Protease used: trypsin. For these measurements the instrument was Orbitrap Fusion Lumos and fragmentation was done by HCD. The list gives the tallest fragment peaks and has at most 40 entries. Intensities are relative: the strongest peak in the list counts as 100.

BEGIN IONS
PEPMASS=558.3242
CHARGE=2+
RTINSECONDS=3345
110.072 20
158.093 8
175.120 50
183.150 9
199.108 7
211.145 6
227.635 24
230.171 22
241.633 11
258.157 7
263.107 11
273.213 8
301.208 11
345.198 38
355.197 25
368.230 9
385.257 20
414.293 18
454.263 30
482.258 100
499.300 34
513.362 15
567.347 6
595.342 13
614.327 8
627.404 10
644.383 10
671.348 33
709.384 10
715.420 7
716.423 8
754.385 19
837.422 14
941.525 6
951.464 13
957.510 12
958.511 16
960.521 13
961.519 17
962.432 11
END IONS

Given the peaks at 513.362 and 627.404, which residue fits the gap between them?
The distance between the peaks is 114.042, which fits the residue mass of asparagine (N), 114.043.

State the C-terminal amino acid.
Residue: arginine (R).

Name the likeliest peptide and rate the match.
(+229.16)-ALVNQADR
Assignment confidence: 98%
Alternatives: none close

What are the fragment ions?
y1-17 = 158.093, y1 = 175.120, tag ion = 230.171, a1 = 273.213, b1 = 301.208, b2 = 414.293, b3 = 513.362, b4 = 627.404, b7 = 941.525
Looks chimeric with: (+229.16)-DHINM(+15.99)M(+15.99)GDNPLR, 3+, precursor 558.61. Ions: y3 = 385.257, b2 = 482.258, y4 = 499.300, b3 = 595.342, y5 = 614.327, y6 = 671.348, b4 = 709.384